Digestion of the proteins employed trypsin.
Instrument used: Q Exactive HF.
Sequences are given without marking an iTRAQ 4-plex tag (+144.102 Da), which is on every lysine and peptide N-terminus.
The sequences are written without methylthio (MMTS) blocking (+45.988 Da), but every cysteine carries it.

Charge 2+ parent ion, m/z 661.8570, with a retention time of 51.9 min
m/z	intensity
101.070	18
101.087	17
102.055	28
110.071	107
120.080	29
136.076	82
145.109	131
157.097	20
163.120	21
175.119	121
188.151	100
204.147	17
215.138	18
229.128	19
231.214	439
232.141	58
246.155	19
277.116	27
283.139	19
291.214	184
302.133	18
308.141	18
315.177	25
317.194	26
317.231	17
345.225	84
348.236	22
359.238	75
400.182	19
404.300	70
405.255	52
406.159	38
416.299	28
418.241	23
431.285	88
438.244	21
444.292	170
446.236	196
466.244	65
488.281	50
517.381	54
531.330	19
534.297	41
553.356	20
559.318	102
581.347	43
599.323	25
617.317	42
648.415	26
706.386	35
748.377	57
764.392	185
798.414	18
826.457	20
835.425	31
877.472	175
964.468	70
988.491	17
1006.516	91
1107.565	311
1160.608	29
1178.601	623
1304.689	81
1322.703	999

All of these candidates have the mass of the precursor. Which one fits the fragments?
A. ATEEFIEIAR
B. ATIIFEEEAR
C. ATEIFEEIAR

C, sequence ATEIFEEIAR.

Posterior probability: 99%
Fragment assignments:
* 175.119 = y1 +R
* 246.155 = y2 +A
* 359.238 = y3 +I
* 488.281 = y4 +E
* 617.317 = y5 +E
* 764.392 = y6 +F
* 877.472 = y7 +I
* 1006.516 = y8 +E
* 1107.565 = y9 +T
* 317.194 = b2 +AT
* 446.236 = b3 +E
* 559.318 = b4 +I
* 706.386 = b5 +F
* 835.425 = b6 +E
* 964.468 = b7 +E
* 229.128 = y2-NH3
* 188.151 = a1
* 418.241 = a3
* 1322.703 = parent
* 406.159 = internal FEE
* 102.055 = imm E
* 120.080 = imm F
* 145.109 = cleaved tag